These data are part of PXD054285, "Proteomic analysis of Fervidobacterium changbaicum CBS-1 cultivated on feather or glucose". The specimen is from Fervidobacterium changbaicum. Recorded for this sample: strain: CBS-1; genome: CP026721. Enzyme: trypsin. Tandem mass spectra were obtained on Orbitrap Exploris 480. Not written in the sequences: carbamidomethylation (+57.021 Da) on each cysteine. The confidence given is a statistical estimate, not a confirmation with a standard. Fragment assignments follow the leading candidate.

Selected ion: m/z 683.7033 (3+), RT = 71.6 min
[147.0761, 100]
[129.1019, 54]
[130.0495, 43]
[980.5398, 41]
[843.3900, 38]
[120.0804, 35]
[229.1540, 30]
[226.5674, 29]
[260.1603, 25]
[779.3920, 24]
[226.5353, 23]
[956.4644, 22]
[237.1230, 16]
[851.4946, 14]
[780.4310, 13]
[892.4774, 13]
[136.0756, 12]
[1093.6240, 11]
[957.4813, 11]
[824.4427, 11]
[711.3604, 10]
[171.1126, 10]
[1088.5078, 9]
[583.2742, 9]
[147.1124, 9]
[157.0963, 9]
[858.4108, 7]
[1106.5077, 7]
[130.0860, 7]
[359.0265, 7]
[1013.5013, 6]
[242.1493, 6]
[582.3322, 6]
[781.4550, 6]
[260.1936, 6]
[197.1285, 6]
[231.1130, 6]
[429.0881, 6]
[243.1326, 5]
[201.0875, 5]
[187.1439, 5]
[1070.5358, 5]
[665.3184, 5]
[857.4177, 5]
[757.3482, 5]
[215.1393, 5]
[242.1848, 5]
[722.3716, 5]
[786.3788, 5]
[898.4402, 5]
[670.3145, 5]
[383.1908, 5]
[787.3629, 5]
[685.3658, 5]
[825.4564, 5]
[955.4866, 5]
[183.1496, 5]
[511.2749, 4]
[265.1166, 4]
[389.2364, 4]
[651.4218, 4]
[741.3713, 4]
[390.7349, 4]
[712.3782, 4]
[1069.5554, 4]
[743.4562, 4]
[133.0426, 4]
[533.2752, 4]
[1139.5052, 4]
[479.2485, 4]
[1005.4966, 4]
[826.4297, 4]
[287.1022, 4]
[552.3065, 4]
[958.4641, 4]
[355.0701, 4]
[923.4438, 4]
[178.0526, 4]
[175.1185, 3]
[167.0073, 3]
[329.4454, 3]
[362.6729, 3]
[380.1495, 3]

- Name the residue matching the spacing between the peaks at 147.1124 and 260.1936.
  Gap of 113.0812 observed, consistent with residue mass 113.0841 for leucine or isoleucine (L/I).

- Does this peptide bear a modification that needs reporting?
  Yes. Modification entry: oxidation on M14.

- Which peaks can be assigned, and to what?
  a2 at 129.1019 | y1-17 at 130.0860 | imm Y at 136.0756 | y1 at 147.1124 | b2 at 157.0963 | a3 at 242.1848 | y2 at 260.1936 | PGVE internal at 383.1908 | y3 at 389.2364 | b8^2+ at 390.7349 | y4 at 552.3065 | PGVEAE internal at 583.2742 | b7 at 651.4218 | y6-64 at 722.3716 | y7-64 at 779.3920 | y6 at 786.3788 | y15^2+ at 826.4297 | y7 at 843.3900 | b9 at 851.4946 | y8-64 at 892.4774 | y8 at 956.4644 | b10 at 980.5398 | y9 at 1069.5554 | b11 at 1093.6240

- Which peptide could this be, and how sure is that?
  GVIKPGVEAEIIGM[Oxidation]SYEIK, probability 99%

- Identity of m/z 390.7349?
  At m/z 390.7349: b8^2+, corresponding to the first 8 residues (GVIKPGVE), charge 2+.

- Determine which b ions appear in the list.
  b2, b7, b8, b9, b10 and b11.